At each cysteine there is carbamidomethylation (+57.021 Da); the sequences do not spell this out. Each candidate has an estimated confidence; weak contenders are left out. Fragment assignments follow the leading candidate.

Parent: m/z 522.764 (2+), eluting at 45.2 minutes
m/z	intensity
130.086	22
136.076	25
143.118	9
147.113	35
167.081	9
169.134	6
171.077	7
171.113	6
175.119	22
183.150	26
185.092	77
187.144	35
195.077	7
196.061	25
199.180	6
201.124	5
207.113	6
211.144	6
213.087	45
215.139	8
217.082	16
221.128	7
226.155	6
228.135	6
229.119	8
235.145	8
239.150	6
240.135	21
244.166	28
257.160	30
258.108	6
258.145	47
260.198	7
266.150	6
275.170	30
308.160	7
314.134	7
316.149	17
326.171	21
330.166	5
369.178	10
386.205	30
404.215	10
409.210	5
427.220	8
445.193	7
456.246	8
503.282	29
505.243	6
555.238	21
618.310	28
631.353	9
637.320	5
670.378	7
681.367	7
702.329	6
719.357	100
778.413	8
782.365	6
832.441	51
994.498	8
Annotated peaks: {"147.11": "y1", "275.17": "y2", "404.22": "y3", "503.28": "y4", "618.31": "y5", "719.36": "y6", "832.44": "y7", "213.09": "b2", "326.17": "b3", "427.22": "b4", "130.09": "y1-17", "257.16": "y2-18", "258.15": "y2-17", "386.21": "y3-18", "702.33": "y6-17", "456.25": "y8-18^2+", "195.08": "b2-18", "308.16": "b3-18", "409.21": "b4-18", "185.09": "a2", "183.15": "PL-28 internal", "187.14": "LT-28 internal", "201.12": "VE-28 internal", "211.14": "PL internal", "215.14": "LT internal", "217.08": "TD internal", "229.12": "VE internal", "258.11": "EQ internal", "316.15": "TDV internal", "330.17": "LTD internal", "445.19": "TDVE internal"}
Hits: {"DPLTDVEQK": "confident, 99%"}
PTMs: none
Molecular formula: C44H73N11O18
Share of listed intensity explained: 71%
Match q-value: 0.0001
From protein: ER membrane protein complex subunit 10 (KK1_018776, A0A151TAX9)
Position in protein: 113-121

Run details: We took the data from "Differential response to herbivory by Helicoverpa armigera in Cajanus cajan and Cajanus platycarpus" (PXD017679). Sampled organism(s): Cajanus cajan. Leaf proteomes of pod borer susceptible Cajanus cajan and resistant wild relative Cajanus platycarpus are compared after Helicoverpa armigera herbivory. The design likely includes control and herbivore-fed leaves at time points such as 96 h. Experimental condition: material: leaf. Enzymatic digestion was performed using trypsin. Note that the instrument was Q Exactive HF.